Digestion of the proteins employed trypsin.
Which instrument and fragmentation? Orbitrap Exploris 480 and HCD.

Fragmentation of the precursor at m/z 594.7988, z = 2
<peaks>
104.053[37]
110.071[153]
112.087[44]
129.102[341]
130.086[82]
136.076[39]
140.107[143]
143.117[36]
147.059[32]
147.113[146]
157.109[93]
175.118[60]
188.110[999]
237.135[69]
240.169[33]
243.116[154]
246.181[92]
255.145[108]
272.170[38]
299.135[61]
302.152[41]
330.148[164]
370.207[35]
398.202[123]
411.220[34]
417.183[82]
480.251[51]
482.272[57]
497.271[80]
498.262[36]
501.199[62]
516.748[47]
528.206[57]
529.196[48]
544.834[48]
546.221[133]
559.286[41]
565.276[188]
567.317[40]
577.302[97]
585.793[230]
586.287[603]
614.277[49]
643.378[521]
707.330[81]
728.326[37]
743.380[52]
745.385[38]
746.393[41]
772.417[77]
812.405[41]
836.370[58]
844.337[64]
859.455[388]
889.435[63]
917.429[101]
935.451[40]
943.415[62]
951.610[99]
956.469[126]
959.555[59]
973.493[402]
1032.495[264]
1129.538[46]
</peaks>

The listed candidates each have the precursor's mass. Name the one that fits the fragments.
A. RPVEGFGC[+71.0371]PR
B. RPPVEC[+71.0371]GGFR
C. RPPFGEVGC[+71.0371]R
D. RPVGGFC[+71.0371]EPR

Answer: A
Matched fragment ions of the b and y series: 10 for A, 4 for B, 4 for C and 7 for D.

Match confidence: 0.90
Annotated peaks:
m/z 175.118: y1
m/z 272.170: y2
m/z 707.330: y6
m/z 836.370: y7
m/z 935.451: y8
m/z 1032.495: y9
m/z 516.748: y9^2+
m/z 482.272: b4
m/z 743.380: b7
m/z 917.429: b8
m/z 157.109: y1-H2O
m/z 255.145: y2-NH3
m/z 237.135: b2-NH3
m/z 889.435: a8
m/z 585.793: prec-H2O^2+
m/z 586.287: prec-NH3^2+
m/z 112.087: imm. R-NH3